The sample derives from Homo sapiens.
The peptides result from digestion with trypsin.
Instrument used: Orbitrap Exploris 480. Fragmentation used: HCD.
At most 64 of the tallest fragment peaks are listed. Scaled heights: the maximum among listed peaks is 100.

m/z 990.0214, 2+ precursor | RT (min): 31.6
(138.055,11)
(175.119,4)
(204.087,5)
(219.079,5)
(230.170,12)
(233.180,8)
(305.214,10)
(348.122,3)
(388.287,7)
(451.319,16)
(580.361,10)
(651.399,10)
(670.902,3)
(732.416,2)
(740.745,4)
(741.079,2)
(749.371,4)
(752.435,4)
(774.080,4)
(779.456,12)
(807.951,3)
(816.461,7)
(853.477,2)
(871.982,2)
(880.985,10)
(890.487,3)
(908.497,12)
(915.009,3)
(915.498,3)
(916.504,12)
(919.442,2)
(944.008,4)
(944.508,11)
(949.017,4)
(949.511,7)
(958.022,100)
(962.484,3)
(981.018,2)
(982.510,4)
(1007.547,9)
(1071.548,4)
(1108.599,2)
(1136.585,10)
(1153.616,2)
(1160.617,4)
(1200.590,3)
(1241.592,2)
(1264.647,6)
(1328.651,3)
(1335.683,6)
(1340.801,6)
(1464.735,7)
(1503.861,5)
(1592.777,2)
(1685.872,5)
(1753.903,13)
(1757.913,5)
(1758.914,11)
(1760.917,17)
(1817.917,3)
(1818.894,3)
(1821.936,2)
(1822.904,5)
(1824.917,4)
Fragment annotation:
- b2, 219.079
- intact tag, 305.214
- b3, 348.122
- y1, 451.319
- y2, 580.361
- y3, 651.399
- y6^2, 670.902
- y7^2, 752.435
- y4, 779.456
- y8-NH3^2, 807.951
- y8^2, 816.461
- EQYK[TMTpro] internal, 853.477
- y9-H2O^2, 871.982
- y9^2, 880.985
- y5-H2O, 890.487
- y5, 908.497
- y10^2, 916.504
- precursor-CH4SO^2, 958.022
- precursor-H2O^2, 981.018
- b6-CH4SO, 1007.547
- b6, 1071.548
- b7-CH4SO, 1136.585
- b7, 1200.590
- b8-CH4SO, 1264.647
- b8, 1328.651
- b9-CH4SO, 1335.683
- y6, 1340.801
- b10-CH4SO, 1464.735
- y7, 1503.861
Potential peptides: {"M[Oxidation]AEQYK[TMTpro]EQAEK[TMTpro]": 0.99}
Modified residues: oxidation on M1, a TMTpro tag on K6 and a TMTpro tag on K11 | Formula: C73[13C]14H141N17[15N]4O28S | Precursor error: -2.2 ppm | Matched intensity: 60% | Bonds covered: 10 of 10 | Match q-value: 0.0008 | Source protein: Myosin-11 (MYH11, P35749) | Order taken from the database: none